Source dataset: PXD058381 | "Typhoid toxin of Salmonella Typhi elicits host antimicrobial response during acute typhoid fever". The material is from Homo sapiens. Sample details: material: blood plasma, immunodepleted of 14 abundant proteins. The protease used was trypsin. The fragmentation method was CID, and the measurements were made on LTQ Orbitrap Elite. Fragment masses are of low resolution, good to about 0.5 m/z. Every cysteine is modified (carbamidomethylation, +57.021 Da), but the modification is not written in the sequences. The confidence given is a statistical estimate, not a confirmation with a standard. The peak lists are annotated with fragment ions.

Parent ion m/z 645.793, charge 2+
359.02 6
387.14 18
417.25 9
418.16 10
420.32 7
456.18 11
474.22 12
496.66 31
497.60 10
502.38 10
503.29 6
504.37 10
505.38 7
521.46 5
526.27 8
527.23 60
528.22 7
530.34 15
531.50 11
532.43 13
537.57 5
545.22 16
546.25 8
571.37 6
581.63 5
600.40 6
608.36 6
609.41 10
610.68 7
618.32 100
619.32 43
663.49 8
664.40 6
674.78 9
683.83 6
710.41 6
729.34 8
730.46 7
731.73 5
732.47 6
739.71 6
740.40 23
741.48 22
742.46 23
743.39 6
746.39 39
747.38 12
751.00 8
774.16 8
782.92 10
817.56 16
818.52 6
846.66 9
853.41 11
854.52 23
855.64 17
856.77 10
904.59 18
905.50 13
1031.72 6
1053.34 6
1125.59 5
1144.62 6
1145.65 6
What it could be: no peptide assigned